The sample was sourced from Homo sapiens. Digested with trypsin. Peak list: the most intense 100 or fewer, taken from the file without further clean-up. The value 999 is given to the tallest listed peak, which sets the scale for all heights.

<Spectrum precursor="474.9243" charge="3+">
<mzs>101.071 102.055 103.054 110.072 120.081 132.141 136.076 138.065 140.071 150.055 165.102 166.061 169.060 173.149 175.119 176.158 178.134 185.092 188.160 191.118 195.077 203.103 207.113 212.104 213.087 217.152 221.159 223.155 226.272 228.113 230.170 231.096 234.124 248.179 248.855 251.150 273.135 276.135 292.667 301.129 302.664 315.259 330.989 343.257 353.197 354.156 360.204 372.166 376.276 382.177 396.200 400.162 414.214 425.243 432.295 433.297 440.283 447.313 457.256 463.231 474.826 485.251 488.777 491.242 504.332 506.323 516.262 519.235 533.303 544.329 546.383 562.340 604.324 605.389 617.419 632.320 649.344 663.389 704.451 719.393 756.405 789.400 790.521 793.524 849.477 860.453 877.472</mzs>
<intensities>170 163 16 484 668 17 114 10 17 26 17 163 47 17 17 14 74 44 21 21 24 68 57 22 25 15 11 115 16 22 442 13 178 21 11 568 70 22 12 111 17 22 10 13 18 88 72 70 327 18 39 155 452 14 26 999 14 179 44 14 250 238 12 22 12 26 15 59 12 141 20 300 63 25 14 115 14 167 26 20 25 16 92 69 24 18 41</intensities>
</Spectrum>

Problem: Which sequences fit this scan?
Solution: LHYAFQTEGK[TMT6plex] (confidence 0.99)

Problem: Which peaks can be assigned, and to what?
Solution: y1 at 376.276, y2 at 433.297, y2 2+ at 217.152, y3 at 562.340, y4 at 663.389, b2 at 251.150, b3 at 414.214, b4 at 485.251, b5 at 632.320, y3-H2O at 544.329, b3-H2O at 396.200, b4-H2O 2+ at 234.124, a2 at 223.155, a4 at 457.256, a5 at 604.324, internal-TE-CO at 203.103, internal-TE-H2O at 213.087, internal-TE at 231.096, internal-HY-CO at 273.135, internal-FQ at 276.135, internal-HY at 301.129, internal-HYA at 372.166, internal-YAF at 382.177, internal-HYAF at 519.235, imm Q at 101.071, imm E at 102.055, imm H at 110.072, imm F at 120.081, imm Y at 136.076, cleaved tag at 230.170

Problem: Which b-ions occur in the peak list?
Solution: b2, b3, b4 and b5.